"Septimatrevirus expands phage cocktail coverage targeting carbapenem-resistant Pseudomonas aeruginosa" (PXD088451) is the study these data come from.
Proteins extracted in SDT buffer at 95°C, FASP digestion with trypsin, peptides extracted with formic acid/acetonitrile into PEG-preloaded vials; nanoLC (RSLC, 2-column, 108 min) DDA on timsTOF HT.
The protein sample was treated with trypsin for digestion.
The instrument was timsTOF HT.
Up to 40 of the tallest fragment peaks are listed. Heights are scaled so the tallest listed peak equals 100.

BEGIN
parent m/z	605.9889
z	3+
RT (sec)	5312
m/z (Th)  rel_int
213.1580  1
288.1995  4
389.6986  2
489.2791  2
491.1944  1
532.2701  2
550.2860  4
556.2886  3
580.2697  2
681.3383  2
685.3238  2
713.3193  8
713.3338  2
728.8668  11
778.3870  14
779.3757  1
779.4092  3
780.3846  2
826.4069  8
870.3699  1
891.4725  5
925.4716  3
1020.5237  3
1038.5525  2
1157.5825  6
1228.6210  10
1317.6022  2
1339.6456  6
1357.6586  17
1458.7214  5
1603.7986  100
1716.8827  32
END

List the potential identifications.
1) VLFVEAHELPMFDLR | confident

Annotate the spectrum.
1603.80 y13, 1716.88 y14, 1357.66 y11, 778.39 y6, 728.87 y12^2, 1228.62 y10, 1157.58 y9, 1339.65 y11-18, 891.47 y7, 288.20 y2, 925.47 b8, 1020.52 y8, 389.70 y6^2, 1038.55 b9, 681.34 y5, 213.16 b2, 491.19 int. PMFD

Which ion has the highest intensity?
Ion: y13. m/z: 1603.7986. Corresponds to the last 13 residues (FVEAHELPMFDLR), charge 1+.

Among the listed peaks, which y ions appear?
y2, y5, y6, y7, y8, y9, y10, y11, y12, y13 and y14.

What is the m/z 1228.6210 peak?
The ion y10 gives the peak at m/z 1228.6210; it corresponds to the last 10 residues (AHELPMFDLR), charge 1+.